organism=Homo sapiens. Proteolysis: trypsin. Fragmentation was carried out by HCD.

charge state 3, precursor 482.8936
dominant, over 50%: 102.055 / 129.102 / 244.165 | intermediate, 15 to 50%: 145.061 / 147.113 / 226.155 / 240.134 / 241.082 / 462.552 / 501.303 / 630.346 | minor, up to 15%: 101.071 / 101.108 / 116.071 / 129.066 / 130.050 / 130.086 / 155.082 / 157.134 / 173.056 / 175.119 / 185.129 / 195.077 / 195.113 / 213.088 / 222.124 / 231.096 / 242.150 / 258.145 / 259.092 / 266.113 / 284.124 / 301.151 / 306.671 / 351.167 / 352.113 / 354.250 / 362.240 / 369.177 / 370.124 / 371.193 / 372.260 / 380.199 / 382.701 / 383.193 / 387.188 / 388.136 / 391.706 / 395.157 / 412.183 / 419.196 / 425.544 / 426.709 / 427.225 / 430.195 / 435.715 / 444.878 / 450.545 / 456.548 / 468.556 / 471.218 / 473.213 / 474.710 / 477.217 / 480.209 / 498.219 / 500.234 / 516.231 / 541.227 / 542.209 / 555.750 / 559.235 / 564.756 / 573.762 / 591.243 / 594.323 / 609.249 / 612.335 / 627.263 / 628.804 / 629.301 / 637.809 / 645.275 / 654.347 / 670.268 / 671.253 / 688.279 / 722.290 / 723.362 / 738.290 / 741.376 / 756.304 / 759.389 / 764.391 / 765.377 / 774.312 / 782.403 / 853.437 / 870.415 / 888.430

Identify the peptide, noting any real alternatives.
{"[Carbamyl]-EKEEEEEEKPK": "99%"}

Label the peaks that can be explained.
101.11 (imm(K)); 102.06 (imm(E)); 129.10 (y1-18); 130.09 (y1-17); 145.06 (a1); 147.11 (y1); 173.06 (b1); 226.16 (y2-18); 242.15 (y4-18^2+); 244.17 (y2); 284.12 (b2-17); 301.15 (b2); 306.67 (y5-18^2+); 354.25 (y3-18); 369.18 (int(KEE-18)); 370.12 (int(EEE-18)); 371.19 (y6-18^2+); 372.26 (y3); 380.20 (y6^2+); 387.19 (int(KEE)); 388.14 (int(EEE)); 412.18 (b3-18); 425.54 (y10^3+); 430.20 (b3); 435.72 (y7-18^2+); 477.22 (precursor-17^3+); 500.23 (y8-18^2+); 501.30 (y4); 516.23 (int(KEEE)); 541.23 (b4-18); 542.21 (b4-17); 559.24 (b4); 564.76 (y9-18^2+); 573.76 (y9^2+); 612.34 (y5-18); 628.80 (y10-18^2+); 629.30 (y10-17^2+); 630.35 (y5); 637.81 (y10^2+); 670.27 (b5-18); 671.25 (b5-17); 688.28 (b5); 741.38 (y6-18); 759.39 (y6); 870.42 (y7-18); 888.43 (y7)